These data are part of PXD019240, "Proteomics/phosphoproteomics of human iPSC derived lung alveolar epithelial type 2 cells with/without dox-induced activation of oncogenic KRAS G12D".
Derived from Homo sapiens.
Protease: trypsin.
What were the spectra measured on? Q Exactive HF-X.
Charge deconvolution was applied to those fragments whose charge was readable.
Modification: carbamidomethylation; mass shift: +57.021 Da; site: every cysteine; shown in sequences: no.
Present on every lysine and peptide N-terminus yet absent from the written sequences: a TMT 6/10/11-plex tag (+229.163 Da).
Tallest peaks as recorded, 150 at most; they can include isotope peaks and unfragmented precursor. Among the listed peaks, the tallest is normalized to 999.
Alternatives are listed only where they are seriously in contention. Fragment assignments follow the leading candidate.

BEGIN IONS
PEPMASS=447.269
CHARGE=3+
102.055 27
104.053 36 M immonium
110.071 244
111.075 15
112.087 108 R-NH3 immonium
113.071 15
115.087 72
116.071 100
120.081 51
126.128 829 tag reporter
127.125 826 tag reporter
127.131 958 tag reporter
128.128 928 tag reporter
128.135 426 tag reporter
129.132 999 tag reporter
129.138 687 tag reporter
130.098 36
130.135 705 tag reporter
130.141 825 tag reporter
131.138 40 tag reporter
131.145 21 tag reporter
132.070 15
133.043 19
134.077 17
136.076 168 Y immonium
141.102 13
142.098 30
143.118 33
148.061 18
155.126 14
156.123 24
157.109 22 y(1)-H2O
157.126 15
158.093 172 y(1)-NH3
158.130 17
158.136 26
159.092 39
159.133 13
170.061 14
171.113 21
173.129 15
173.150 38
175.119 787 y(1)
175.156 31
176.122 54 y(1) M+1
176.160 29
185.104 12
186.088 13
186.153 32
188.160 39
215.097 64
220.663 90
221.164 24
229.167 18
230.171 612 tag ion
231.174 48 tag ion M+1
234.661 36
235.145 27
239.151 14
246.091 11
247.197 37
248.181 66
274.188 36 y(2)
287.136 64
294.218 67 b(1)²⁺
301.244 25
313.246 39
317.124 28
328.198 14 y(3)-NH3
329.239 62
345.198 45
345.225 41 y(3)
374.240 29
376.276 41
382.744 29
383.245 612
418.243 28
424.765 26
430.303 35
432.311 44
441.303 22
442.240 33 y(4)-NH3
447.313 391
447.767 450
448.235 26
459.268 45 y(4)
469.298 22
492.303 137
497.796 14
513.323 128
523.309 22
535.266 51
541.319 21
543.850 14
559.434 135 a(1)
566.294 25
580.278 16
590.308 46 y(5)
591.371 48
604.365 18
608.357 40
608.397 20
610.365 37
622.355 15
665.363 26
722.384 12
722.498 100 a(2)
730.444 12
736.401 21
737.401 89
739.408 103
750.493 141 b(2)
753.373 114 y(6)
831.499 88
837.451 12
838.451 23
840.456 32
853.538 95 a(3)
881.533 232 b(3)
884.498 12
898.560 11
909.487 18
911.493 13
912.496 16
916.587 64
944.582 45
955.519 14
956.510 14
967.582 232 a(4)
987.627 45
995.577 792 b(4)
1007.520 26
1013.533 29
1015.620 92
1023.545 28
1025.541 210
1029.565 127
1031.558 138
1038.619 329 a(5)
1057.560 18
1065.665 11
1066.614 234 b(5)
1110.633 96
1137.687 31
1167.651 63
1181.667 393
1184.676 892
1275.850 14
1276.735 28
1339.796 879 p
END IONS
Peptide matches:
- KYMNAVR [very strong]
Elemental formula: C54[13C]8H104N14[15N]2O14S; Monoisotopic mass: 1338.7848 Da; Organism: Homo sapiens